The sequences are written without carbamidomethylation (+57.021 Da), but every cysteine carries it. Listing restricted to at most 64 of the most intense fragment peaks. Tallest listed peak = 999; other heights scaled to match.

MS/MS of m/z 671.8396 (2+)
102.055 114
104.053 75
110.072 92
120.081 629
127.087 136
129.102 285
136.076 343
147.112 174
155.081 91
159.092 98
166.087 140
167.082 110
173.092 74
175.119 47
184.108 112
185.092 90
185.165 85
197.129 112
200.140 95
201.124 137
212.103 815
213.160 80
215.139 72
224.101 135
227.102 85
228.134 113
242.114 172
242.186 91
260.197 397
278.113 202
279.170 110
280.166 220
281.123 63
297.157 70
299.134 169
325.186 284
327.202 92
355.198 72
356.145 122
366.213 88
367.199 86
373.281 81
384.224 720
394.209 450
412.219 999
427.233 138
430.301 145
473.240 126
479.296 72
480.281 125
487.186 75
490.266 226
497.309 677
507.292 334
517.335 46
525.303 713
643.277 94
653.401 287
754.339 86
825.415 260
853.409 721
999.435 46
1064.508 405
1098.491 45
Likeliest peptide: VPEEMGPLPNLF, leaning
Ion assignments:
- imm E, 102.055
- imm M, 104.053
- imm F, 120.081
- y1, 166.087
- b2, 197.129
- y2, 279.170
- y4-NH3, 473.240
- y4, 490.266
- b6, 643.277
- a8, 825.415
- b8, 853.409
- b10, 1064.508

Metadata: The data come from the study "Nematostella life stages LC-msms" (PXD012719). The analysed material came from Nematostella vectensis. Digest: trypsin. Measured on Q Exactive. Charge deconvolution was applied to those fragments whose charge was readable.